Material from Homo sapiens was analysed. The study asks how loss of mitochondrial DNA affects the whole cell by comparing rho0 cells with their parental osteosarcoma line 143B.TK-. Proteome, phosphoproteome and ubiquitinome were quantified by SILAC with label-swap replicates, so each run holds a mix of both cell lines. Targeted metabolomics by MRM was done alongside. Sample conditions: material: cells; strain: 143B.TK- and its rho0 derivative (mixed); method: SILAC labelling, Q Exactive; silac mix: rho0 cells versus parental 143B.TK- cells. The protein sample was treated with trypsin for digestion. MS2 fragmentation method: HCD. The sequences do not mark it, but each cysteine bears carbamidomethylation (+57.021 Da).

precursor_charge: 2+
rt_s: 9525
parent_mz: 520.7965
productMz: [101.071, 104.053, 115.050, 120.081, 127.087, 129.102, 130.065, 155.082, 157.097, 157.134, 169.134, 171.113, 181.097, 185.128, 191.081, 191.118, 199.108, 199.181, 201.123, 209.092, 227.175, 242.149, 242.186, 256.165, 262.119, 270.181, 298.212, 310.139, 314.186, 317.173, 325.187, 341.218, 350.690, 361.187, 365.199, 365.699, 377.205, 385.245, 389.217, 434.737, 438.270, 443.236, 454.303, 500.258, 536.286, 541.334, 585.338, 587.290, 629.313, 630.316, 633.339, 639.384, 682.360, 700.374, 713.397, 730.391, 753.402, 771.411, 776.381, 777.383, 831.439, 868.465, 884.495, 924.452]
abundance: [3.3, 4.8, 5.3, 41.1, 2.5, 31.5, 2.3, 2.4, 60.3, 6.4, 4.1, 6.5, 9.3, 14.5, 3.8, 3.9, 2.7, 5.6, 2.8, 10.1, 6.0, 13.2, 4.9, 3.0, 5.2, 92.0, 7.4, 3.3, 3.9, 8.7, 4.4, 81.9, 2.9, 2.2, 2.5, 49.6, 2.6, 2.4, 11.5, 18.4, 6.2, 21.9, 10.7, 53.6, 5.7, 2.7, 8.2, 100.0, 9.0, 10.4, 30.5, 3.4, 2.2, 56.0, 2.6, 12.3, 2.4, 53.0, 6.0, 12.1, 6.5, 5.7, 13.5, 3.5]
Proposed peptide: [+43.0058]-LLALSGPGGGR
Match confidence: 99%
PTMs: carbamylation on the N-terminus | Molecular formula: C44H77N15O14 | Monoisotopic mass: 1039.5774 Da | Precursor error: +1.0 ppm | Share of listed intensity explained: 64% | Bond coverage: 6 of 10 | Protein match: Pinin (PNN, Q9H307)
Peak assignments:
443.236: y5+
500.258: y6+ +G
587.290: y7+ +S
700.374: y8+ +L
350.690: y8++
771.411: y9+ +A
884.495: y10+ +L
157.097: b1+ +[+43.0058]-L
270.181: b2+ +L
341.218: b3+ +A
454.303: b4+ +L
541.334: b5+ +S
682.360: y8-H2O+
753.402: y9-H2O+
377.205: y9-H2O++
129.102: a1+
242.186: a2+
115.050: int(GG)
127.087: int(GP-CO)
155.082: int(GP)
157.134: int(LA-CO)
185.128: int(LA)
201.123: int(LS)
298.212: int(LAL)
385.245: int(LALS)